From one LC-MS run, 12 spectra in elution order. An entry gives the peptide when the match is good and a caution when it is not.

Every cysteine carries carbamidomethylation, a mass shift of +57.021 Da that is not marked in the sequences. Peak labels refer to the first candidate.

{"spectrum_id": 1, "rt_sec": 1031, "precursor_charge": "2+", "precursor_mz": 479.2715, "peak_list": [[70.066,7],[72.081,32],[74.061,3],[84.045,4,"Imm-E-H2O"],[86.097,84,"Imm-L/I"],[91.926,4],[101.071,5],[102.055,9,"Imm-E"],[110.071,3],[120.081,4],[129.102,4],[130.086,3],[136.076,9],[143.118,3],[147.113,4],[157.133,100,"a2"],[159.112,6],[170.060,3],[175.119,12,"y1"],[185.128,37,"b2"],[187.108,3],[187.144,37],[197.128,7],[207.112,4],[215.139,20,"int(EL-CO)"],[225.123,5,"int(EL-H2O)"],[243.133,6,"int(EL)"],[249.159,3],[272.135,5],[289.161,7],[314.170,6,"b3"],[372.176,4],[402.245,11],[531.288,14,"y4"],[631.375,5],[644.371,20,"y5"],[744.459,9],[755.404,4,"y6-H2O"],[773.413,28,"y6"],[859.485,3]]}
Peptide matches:
#1 LAELNLER (70%)

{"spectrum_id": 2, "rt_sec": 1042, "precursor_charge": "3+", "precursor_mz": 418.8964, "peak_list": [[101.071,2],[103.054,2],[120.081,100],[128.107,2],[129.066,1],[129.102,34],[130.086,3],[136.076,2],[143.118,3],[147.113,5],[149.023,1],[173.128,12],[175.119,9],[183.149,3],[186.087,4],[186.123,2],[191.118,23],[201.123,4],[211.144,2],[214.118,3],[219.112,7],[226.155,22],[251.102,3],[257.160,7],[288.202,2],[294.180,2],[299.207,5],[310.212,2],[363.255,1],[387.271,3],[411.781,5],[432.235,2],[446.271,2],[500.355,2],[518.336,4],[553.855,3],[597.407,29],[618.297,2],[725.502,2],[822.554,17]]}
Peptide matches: unknown
Part of the spectrum fits: FAGGVPKPIVLR/3 at m/z 418.60, with y1 175.119, b2 219.112, y2 288.202, y3 387.271, y4 500.355, y5 597.407, y6 725.502, y7 822.554

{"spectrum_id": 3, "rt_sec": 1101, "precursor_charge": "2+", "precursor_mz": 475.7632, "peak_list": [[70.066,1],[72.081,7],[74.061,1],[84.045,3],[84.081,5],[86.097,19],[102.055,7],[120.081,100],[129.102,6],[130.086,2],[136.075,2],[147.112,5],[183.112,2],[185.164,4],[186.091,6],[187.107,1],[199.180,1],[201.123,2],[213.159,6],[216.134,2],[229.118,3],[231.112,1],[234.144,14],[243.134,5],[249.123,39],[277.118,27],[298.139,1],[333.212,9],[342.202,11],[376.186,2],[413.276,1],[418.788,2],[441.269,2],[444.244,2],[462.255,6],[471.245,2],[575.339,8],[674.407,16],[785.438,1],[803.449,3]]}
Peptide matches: not identified

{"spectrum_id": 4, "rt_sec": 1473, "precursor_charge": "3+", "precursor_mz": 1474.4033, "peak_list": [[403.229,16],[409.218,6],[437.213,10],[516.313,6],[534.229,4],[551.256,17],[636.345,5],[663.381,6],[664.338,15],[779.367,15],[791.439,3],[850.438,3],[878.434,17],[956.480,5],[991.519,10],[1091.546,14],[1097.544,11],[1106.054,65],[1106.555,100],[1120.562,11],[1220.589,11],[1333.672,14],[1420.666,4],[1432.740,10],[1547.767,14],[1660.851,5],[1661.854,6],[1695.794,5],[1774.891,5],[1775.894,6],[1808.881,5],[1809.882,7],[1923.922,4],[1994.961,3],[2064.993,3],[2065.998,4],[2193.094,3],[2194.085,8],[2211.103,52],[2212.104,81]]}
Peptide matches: unidentified

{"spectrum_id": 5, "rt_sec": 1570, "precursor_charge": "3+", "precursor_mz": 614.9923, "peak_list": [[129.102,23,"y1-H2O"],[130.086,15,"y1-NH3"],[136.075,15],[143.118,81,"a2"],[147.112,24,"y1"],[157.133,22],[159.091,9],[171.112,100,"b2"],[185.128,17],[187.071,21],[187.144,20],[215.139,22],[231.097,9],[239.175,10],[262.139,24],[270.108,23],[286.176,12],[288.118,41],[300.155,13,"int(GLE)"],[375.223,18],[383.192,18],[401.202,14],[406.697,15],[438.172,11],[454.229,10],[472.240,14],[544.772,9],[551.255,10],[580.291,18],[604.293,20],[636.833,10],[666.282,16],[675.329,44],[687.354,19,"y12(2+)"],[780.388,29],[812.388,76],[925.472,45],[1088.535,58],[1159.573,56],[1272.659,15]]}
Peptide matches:
#1 VAGLEDELKGLIEEAEK (55%)

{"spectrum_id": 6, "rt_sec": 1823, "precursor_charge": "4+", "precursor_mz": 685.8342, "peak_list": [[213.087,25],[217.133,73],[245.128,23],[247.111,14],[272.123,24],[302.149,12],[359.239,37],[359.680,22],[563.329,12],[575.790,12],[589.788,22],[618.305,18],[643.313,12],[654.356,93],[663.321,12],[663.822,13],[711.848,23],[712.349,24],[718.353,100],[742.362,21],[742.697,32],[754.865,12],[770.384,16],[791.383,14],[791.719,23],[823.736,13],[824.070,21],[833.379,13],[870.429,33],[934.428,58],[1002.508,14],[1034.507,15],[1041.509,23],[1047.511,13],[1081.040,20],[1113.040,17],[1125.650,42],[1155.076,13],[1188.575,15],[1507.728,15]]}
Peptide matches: no peptide assigned

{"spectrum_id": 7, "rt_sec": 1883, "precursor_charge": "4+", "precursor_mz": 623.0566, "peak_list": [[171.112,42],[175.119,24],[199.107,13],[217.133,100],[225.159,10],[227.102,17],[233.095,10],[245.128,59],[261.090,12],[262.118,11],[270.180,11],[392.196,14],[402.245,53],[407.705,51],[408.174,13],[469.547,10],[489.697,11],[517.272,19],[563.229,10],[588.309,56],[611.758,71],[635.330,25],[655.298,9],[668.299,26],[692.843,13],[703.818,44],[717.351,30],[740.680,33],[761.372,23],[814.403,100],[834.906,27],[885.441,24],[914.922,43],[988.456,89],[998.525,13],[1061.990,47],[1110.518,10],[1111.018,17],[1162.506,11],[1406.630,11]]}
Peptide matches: no reliable match

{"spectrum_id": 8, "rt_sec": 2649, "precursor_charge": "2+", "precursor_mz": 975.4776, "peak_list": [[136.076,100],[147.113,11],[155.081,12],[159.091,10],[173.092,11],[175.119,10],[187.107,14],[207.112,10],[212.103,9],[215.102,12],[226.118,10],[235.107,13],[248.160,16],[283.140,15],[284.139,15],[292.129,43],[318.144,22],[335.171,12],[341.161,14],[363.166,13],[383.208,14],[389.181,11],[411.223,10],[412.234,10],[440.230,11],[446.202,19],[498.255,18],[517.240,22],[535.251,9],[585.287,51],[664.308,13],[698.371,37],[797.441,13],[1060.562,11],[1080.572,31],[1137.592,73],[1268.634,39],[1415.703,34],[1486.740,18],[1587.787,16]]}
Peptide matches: not identified

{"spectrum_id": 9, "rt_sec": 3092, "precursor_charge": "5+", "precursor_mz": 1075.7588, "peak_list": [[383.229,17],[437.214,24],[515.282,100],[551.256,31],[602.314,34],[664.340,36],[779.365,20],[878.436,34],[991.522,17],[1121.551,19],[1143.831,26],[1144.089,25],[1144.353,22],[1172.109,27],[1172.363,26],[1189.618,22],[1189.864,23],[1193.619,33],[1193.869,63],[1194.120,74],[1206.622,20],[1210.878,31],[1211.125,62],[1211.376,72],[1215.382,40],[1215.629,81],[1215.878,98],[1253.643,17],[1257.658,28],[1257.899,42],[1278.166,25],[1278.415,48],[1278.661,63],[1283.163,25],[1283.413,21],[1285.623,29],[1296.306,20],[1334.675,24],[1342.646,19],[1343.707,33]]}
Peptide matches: unassigned

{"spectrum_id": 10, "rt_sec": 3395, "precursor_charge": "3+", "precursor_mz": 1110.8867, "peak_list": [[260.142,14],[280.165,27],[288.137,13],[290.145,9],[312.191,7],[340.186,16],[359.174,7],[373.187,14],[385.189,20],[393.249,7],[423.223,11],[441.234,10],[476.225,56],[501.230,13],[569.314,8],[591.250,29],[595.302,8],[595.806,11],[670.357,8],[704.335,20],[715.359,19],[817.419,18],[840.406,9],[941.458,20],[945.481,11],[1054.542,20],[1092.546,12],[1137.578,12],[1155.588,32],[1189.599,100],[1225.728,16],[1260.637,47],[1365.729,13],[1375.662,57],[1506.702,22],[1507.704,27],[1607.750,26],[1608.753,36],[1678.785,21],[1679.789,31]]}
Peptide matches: unidentified

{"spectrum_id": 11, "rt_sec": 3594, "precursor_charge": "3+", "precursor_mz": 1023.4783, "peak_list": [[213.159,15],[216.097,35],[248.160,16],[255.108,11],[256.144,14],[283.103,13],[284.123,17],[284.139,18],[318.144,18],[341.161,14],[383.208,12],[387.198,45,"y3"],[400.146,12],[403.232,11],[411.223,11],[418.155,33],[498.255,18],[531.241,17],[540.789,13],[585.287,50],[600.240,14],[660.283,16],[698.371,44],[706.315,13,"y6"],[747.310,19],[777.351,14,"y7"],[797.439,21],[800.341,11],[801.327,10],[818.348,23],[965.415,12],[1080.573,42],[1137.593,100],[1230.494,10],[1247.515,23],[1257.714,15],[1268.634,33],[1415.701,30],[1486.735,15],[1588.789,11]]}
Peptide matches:
#1 ILEEEGSGIDAVSPGEIYTALM[Oxidation]AGFDPDR (55%)

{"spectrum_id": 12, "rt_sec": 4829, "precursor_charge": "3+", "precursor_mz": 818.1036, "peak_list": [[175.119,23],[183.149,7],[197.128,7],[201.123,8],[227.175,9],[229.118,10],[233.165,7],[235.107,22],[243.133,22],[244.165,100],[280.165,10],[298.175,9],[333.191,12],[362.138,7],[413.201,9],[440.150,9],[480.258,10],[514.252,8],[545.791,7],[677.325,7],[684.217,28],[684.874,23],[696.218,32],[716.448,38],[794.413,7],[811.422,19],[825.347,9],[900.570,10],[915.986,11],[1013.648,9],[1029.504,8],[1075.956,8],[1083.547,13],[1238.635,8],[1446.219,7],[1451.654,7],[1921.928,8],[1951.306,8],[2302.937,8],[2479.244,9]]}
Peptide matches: no reliable match

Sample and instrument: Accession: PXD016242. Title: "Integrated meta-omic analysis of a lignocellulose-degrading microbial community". Digestion protease: trypsin. Fragmentation: HCD; instrument: Q Exactive.